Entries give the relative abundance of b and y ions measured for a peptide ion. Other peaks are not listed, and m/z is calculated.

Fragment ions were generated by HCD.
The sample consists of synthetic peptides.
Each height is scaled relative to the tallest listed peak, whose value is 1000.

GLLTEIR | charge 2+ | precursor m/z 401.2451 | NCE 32
171.113[250] (b2),175.119[200] (y1),284.197[30] (b3),
288.203[590] (y2),316.192[10] (y5^2),417.246[240] (y3),
518.293[1000] (y4),631.377[960] (y5)

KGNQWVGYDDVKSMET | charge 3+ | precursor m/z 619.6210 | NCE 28
120.066[1000] (y1),186.124[30] (b2),249.108[45] (y2),
307.656[343] (b5^2),357.190[75] (b6^2),385.701[75] (b7^2),
428.225[179] (b4),582.259[45] (b10^2),595.276[284] (y5),
614.305[746] (b5),622.279[45] (y11^2),694.344[134] (y6),
713.373[508] (b6),739.357[105] (b13^2),770.394[552] (b7),
804.877[90] (b14^2),809.371[149] (y7),869.399[164] (b15^2),
924.398[224] (y8),933.458[105] (b8),1087.461[45] (y9),
1144.483[134] (y10),1163.512[134] (b10),1262.580[119] (b11)

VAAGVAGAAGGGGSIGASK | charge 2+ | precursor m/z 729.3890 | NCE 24
147.113[30] (y1),171.113[70] (b2),234.145[100] (y2),
242.150[50] (b3),299.171[400] (b4),305.182[40] (y3),
362.203[160] (y4),398.240[460] (b5),469.277[290] (b6),
475.287[40] (y5),526.298[130] (b7),530.773[50] (y14^2),
562.320[30] (y6),580.307[20] (y15^2),597.336[230] (b8),
608.818[80] (y16^2),619.341[50] (y7),644.336[240] (y17^2),
668.373[260] (b9),676.362[100] (y8),679.855[30] (y18^2),
725.394[80] (b10),733.384[210] (y9),782.416[40] (b11),
790.405[790] (y10),839.437[30] (b12),861.442[630] (y11),
932.480[220] (y12),983.490[20] (b14),989.501[850] (y13),
1060.538[1000] (y14),1096.575[30] (b15),1153.596[20] (b16),
1159.607[60] (y15),1216.628[70] (y16),1224.633[30] (b17),
1287.665[50] (y17),1311.665[10] (b18)